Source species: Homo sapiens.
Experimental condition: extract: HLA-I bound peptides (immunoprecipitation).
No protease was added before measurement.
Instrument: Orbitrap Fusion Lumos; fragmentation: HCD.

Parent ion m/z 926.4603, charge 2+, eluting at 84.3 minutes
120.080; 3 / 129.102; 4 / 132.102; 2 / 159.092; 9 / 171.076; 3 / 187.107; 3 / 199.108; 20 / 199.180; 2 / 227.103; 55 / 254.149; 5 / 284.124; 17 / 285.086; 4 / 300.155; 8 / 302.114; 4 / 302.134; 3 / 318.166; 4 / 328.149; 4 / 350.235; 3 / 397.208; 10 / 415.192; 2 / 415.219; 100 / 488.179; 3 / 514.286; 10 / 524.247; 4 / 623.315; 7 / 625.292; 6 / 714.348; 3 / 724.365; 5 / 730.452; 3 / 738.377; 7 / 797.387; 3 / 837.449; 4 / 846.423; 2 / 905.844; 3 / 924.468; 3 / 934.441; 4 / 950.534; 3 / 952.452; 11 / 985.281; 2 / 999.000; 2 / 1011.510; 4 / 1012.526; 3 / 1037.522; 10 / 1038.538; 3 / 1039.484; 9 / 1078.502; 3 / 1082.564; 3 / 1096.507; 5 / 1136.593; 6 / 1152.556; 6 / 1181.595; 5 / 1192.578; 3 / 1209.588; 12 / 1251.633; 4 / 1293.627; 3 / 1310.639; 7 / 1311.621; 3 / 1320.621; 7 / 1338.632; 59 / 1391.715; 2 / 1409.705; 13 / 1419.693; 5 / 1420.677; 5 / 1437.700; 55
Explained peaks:
415.219 y4
1338.632 b12
227.103 int. PE
1437.700 b13
199.108 int. PE-CO
284.124 int. PEG
1409.705 a13
1209.588 b11
952.452 b8
514.286 y5
397.208 y4-H2O
1037.522 y10
1039.484 b9
159.092 W immonium
300.155 y3-H2O
1320.621 b12-H2O
1310.639 a12
1419.693 b13-H2O
1096.507 b10
1181.595 a11
302.114 b2
934.441 b8-H2O
318.166 y3
714.348 b6
797.387 b7-H2O
1078.502 b10-H2O
488.179 b4
132.102 y1
Suggested sequence: WDGELLTHSGLEVPEGL
P(correct): 0.99
Precursor error: +0.5 ppm | Cleavages seen: 12 of 16 | Organism: Homo sapiens | Measured neutral mass: 1850.906 Da